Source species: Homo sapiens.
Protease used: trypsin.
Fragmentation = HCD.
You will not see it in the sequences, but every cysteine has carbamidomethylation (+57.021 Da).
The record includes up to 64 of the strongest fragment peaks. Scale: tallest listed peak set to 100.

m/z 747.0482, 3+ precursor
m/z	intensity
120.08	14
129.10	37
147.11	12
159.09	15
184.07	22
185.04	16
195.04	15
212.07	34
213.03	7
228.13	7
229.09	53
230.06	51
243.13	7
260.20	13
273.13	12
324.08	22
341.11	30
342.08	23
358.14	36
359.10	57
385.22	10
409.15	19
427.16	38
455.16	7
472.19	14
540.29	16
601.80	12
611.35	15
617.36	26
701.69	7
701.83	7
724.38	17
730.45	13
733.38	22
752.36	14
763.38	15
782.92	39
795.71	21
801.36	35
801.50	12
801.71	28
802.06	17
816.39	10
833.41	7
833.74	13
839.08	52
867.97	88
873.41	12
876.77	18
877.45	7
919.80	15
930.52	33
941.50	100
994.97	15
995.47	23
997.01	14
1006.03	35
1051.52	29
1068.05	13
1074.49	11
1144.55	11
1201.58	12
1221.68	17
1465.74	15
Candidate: NNEFGLVEN[Deamidated]YKEALTQQLK [0.99]
Calculated mass: 2238.1168 Da | Mass error: +2.7 ppm | Backbone bonds with an ion: 11 of 18 | Source protein: ADP-ribosylation factor-like protein 13B (ARL13B, Q3SXY8) | Location: 311-329 | Protein's organism: Homo sapiens | Observed mass: 2238.123 Da
Assignments:
  941.50 y(16)++
  867.97 y(15)++
  229.09 b(2)
  782.92 y(13)++
  129.10 y(1)-H2O
  358.14 b(3)
  1006.03 y(17)++
  212.07 b(2)-NH3
  930.52 y(8)
  341.11 b(3)-NH3
  617.36 y(5)
  733.38 y(12)++
  724.38 y(12)-H2O++
  1221.68 y(10)
  1465.74 y(12)
  611.35 y(10)++
  997.01 y(17)-H2O++
  120.08 imm. F
  260.20 y(2)
  730.45 y(6)
  147.11 y(1)